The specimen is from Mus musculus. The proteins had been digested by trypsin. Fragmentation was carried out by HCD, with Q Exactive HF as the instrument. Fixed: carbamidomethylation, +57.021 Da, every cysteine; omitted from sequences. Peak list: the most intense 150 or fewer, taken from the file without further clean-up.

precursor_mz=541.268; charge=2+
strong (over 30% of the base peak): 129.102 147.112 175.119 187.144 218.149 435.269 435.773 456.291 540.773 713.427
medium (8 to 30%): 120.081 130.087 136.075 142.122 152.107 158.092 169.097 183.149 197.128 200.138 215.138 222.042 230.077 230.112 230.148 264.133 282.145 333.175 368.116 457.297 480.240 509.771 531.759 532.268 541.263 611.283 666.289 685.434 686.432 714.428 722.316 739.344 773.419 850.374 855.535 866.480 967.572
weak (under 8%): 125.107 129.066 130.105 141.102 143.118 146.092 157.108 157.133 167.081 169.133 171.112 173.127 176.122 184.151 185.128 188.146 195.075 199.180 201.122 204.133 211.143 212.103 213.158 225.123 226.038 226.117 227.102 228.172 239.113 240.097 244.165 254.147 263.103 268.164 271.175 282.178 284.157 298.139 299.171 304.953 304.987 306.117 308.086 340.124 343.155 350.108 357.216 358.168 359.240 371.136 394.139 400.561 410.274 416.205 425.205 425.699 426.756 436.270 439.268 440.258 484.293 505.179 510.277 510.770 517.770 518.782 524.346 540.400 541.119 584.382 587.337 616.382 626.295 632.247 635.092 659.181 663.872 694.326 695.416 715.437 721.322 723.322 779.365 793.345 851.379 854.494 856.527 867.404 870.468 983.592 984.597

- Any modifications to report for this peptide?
  Nope.

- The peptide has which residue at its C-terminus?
  K, lysine.

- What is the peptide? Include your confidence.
  1. LTQQMFDAK [secure]

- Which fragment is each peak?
  120.081 immonium F, 129.102 y1-H2O, 130.087 y1-NH3, 130.105 y1-H2O iso1, 147.112 y1, 187.144 a2, 188.146 a2 iso1, 197.128 b2-H2O, 200.138 y2-H2O, 201.122 y2-NH3, 215.138 b2, 218.149 y2, 333.175 y3, 358.168 internal TQQ, 394.139 internal MFD, 480.240 y4, 532.268 precursor-H2O^2, 611.283 y5, 722.316 y6-NH3, 723.322 y6-NH3 iso1, 739.344 y6, 850.374 y7-NH3, 851.379 y7-NH3 iso1, 867.404 y7

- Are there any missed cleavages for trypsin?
  None.

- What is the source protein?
  Tubulin beta-3 chain (Tubb3, Q9ERD7), residues 289 to 297; the same sequence is also encoded elsewhere (other genes: 3).

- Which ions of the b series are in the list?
  b2.